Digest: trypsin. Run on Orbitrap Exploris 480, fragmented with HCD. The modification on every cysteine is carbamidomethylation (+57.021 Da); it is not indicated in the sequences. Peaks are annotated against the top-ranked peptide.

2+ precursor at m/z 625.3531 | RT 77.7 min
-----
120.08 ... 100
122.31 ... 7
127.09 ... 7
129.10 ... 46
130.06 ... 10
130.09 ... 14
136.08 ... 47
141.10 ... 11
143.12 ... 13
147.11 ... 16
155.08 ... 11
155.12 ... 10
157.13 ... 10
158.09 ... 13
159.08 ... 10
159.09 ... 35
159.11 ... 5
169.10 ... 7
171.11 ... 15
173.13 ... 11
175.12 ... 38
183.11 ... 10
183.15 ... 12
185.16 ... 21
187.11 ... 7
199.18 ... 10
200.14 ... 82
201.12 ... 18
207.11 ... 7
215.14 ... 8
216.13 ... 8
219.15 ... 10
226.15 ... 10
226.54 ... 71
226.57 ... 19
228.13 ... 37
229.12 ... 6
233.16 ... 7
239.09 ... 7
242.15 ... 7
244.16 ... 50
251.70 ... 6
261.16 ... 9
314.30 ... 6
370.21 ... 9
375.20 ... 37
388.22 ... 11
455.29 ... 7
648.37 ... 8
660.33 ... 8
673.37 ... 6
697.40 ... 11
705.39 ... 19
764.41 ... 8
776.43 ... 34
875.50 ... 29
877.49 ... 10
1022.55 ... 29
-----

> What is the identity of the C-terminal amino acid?
Residue: lysine (K).

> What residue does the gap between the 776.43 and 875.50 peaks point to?
Gap of 99.07 observed, consistent with residue mass 99.07 for valine (V).

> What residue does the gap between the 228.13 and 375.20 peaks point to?
A residue mass of 147.07, that of phenylalanine (F), matches the observed gap of 147.07.

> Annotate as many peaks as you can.
120.08: F immonium, 200.14: a2, 244.16: y2, 129.10: y1-H2O, 228.13: b2, 375.20: b3, 776.43: y8, 875.50: y9, 1022.55: y10, 705.39: y7, 147.11: y1, 171.11: int(VA), 130.09: y1-NH3, 143.12: int(VA-CO), 388.22: y4, 226.15: y2-H2O, 370.21: y4-H2O, 261.16: int(LF), 648.37: y6, 233.16: int(LF-CO)

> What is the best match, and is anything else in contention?
#1 NLFVAGFIGSPK, probability 99%